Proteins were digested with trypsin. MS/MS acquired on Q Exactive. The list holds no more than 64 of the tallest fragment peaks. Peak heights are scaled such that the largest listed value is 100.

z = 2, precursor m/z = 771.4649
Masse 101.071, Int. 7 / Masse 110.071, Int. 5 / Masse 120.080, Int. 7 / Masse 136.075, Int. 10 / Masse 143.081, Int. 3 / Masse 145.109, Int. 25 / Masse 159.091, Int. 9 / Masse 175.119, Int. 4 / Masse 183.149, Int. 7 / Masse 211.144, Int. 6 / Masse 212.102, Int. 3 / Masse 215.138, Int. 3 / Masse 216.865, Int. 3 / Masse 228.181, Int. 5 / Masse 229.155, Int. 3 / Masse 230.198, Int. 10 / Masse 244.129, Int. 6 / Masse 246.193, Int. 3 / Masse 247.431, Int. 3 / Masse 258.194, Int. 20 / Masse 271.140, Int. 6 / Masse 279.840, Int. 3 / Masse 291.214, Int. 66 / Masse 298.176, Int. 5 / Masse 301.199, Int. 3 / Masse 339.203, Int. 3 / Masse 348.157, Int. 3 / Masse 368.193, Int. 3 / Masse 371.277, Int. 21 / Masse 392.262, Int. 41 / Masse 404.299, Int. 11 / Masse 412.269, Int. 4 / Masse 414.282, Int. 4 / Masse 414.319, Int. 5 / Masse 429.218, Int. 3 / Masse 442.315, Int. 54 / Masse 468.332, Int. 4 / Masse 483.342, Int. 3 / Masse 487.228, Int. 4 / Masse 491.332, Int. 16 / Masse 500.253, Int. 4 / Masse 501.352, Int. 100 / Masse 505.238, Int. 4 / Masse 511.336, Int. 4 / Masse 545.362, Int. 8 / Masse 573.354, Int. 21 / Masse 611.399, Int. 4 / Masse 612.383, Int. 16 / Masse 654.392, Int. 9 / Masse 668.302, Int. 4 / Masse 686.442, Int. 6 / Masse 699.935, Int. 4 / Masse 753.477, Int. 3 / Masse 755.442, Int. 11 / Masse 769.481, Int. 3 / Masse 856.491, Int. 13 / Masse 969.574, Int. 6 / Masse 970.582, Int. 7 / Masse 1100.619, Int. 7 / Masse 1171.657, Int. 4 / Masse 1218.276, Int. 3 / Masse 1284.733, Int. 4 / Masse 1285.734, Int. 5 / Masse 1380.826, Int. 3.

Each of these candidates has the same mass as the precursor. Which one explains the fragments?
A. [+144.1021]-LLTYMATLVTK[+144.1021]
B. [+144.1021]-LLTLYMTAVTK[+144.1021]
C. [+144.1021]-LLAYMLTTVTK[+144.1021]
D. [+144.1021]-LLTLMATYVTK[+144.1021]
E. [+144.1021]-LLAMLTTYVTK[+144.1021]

The answer is [+144.1021]-LLAMLTTYVTK[+144.1021], option E.

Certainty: confident, 99%
Fragment annotation:
291.21 y1
392.26 y2
491.33 y3
654.39 y4
755.44 y5
856.49 y6
969.57 y7
1100.62 y8
1171.66 y9
1284.73 y10
258.19 b1
371.28 b2
442.32 b3
573.35 b4
686.44 b5
769.48 b6-H2O
230.20 a1
414.32 a3
545.36 a4
215.14 int(LT)
136.08 Y immonium
145.11 whole tag
970.58 y7 13C
1285.73 y10 13C